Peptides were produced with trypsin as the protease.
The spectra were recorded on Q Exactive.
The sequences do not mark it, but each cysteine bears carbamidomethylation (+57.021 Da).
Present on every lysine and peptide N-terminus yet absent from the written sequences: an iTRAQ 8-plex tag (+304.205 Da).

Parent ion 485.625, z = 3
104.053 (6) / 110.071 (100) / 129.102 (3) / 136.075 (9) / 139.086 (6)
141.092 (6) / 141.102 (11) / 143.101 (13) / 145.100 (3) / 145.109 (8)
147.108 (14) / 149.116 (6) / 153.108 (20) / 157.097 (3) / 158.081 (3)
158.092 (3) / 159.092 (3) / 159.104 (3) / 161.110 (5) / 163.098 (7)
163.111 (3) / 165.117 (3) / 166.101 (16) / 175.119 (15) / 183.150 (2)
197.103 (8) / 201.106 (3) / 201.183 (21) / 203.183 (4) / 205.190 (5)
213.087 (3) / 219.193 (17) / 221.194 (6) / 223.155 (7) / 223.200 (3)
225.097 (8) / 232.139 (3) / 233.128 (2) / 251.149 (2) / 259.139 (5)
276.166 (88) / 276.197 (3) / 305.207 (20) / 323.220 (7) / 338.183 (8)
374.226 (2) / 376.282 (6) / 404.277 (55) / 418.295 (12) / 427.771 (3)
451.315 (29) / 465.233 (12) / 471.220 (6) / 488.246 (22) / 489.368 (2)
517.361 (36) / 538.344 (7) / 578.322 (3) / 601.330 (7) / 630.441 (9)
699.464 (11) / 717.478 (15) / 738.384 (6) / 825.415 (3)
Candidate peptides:
1. VLISHLPDTR (99%)
Modifications: only the fixed ones
Theoretical neutral mass: 1453.8560 Da
Share of listed intensity explained: 58%
Bond coverage: 8 of 9
Observed mass: 1453.853 Da
Residues the ladder does not order: P7-D8
Ion assignments: 110.071 -> H immonium, 276.166 -> y2+, 404.277 -> b1+, 517.361 -> b2+, 488.246 -> y4+, 175.119 -> y1+, 717.478 -> b4+, 699.464 -> b4-H2O+, 630.441 -> b3+, 197.103 -> internal SH-CO, 338.183 -> internal ISH, 225.097 -> internal SH, 601.330 -> y5+, 223.155 -> internal HL-CO, 471.220 -> y4-NH3+, 738.384 -> y6+, 376.282 -> a1+, 259.139 -> y2-NH3+, 158.092 -> y1-NH3+, 427.771 -> b5++, 825.415 -> y7+, 213.087 -> internal PD, 489.368 -> a2+, 251.149 -> internal HL